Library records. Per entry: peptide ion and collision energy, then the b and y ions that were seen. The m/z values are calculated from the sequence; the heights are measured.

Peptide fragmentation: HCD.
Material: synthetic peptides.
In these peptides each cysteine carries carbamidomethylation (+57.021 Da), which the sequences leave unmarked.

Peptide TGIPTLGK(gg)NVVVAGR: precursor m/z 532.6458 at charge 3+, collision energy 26
	moz:159.0764 int:3 ion:b2
	moz:232.1404 int:1 ion:y2
	moz:272.1605 int:9 ion:b3
	moz:303.1775 int:5 ion:y3
	moz:402.2459 int:16 ion:y4
	moz:501.3144 int:17 ion:y5
	moz:507.2962 int:2 ion:y9^2+
	moz:548.3115 int:1 ion:b10^2+
	moz:563.8382 int:4 ion:y10^2+
	moz:583.3450 int:2 ion:b6
	moz:600.3828 int:2 ion:y6
	moz:614.3621 int:3 ion:y11^2+
	moz:662.8884 int:100 ion:y12^2+
	moz:714.4257 int:3 ion:y7
	moz:719.4304 int:1 ion:y13^2+
	moz:1013.5851 int:2 ion:y9

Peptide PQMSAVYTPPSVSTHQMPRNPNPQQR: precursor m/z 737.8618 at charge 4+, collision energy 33
	moz:175.1190 int:23 ion:y1
	moz:226.1186 int:73 ion:b2
	moz:357.1591 int:19 ion:b3
	moz:444.1911 int:8 ion:b4
	moz:501.5846 int:4 ion:y12^3+
	moz:515.2283 int:17 ion:b5
	moz:528.2889 int:5 ion:y4
	moz:553.7943 int:7 ion:y9^2+
	moz:614.2966 int:41 ion:b6
	moz:619.3146 int:6 ion:y10^2+
	moz:626.3113 int:6 ion:y16^3+
	moz:658.6623 int:35 ion:y17^3+
	moz:683.3439 int:11 ion:y11^2+
	moz:691.0132 int:90 ion:y18^3+
	moz:724.6957 int:3 ion:y19^3+
	moz:737.3542 int:8 ion:b20^3+
	moz:739.3846 int:10 ion:y6
	moz:751.8733 int:23 ion:y12^2+
	moz:777.3600 int:10 ion:b7
	moz:802.3972 int:15 ion:y13^2+
	moz:845.9131 int:38 ion:y14^2+
	moz:853.4275 int:9 ion:y7
	moz:878.4077 int:5 ion:b8
	moz:895.4474 int:16 ion:y15^2+
	moz:921.9293 int:4 ion:b17^2+
	moz:938.9634 int:33 ion:y16^2+
	moz:970.4557 int:3 ion:b18^2+
	moz:987.4897 int:100 ion:y17^2+
	moz:1036.0161 int:86 ion:y18^2+
	moz:1086.5400 int:15 ion:y19^2+
	moz:1159.5452 int:5 ion:b11
	moz:1168.0717 int:4 ion:y20^2+

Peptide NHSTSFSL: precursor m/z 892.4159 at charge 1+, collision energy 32
	moz:219.1339 int:3 ion:y2
	moz:252.1091 int:100 ion:b2
	moz:339.1411 int:27 ion:b3
	moz:366.2024 int:2 ion:y3
	moz:440.1888 int:6 ion:b4
	moz:527.2208 int:7 ion:b5
	moz:674.2892 int:3 ion:b6
	moz:761.3213 int:3 ion:b7
	moz:778.3730 int:6 ion:y7

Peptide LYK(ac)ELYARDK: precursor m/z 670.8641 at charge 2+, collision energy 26
	moz:147.1128 int:9 ion:y1
	moz:262.1397 int:7 ion:y2
	moz:277.1547 int:16 ion:b2
	moz:418.2408 int:12 ion:y3
	moz:447.2602 int:47 ion:b3
	moz:489.2780 int:25 ion:y4
	moz:532.7904 int:100 ion:y8^2+
	moz:576.3028 int:24 ion:b4
	moz:614.3220 int:82 ion:y9^2+
	moz:652.3413 int:51 ion:y5
	moz:689.3868 int:10 ion:b5
	moz:765.4254 int:47 ion:y6
	moz:852.4502 int:6 ion:b6
	moz:894.4680 int:84 ion:y7
	moz:1064.5735 int:71 ion:y8
	moz:1079.5884 int:7 ion:b8
	moz:1194.6154 int:12 ion:b9
	moz:1227.6368 int:7 ion:y9

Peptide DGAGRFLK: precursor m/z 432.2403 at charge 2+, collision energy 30
	moz:147.1128 int:55 ion:y1
	moz:173.0557 int:55 ion:b2
	moz:244.0928 int:6 ion:b3
	moz:260.1969 int:8 ion:y2
	moz:302.6455 int:1 ion:b6^2+
	moz:310.6976 int:4 ion:y5^2+
	moz:346.2161 int:26 ion:y6^2+
	moz:374.7269 int:100 ion:y7^2+
	moz:407.2653 int:4 ion:y3
	moz:457.2154 int:15 ion:b5
	moz:604.2838 int:31 ion:b6
	moz:620.3879 int:63 ion:y5
	moz:691.4250 int:37 ion:y6
	moz:717.3679 int:42 ion:b7
	moz:748.4464 int:12 ion:y7

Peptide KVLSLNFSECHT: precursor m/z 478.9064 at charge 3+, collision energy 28
	moz:228.1707 int:6 ion:b2
	moz:257.1244 int:36 ion:y2
	moz:273.6025 int:3 ion:y4^2+
	moz:317.1185 int:11 ion:y5^2+
	moz:328.2105 int:4 ion:b6^2+
	moz:341.2547 int:24 ion:b3
	moz:390.6527 int:19 ion:y6^2+
	moz:401.7447 int:4 ion:b7^2+
	moz:417.1551 int:42 ion:y3
	moz:428.2867 int:35 ion:b4
	moz:447.6742 int:2 ion:y7^2+
	moz:541.3708 int:48 ion:b5
	moz:546.1977 int:63 ion:y4
	moz:633.2297 int:100 ion:y5
	moz:655.4138 int:60 ion:b6
	moz:780.2981 int:31 ion:y6
	moz:802.4822 int:9 ion:b7
	moz:894.3411 int:5 ion:y7

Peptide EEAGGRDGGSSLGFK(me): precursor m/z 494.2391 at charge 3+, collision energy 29
	moz:161.1284 int:5 ion:y1
	moz:259.0925 int:5 ion:b2
	moz:308.1969 int:2 ion:y2
	moz:365.2183 int:22 ion:y3
	moz:478.3024 int:11 ion:y4
	moz:519.2723 int:4 ion:y10^2+
	moz:547.7831 int:20 ion:y11^2+
	moz:565.3344 int:12 ion:y5
	moz:576.2938 int:83 ion:y12^2+
	moz:611.8124 int:100 ion:y13^2+
	moz:652.3665 int:4 ion:y6
	moz:676.3337 int:9 ion:y14^2+
	moz:709.3879 int:3 ion:y7
	moz:766.4094 int:12 ion:y8
	moz:881.4363 int:3 ion:y9

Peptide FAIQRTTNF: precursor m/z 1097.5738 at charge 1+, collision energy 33
	moz:219.1128 int:10 ion:b2
	moz:332.1969 int:5 ion:b3
	moz:460.2554 int:10 ion:b4
	moz:616.3566 int:23 ion:b5
	moz:638.3256 int:7 ion:y5
	moz:717.4042 int:6 ion:b6
	moz:818.4519 int:5 ion:b7
	moz:932.4948 int:30 ion:b8
	moz:950.5054 int:100 ion:y8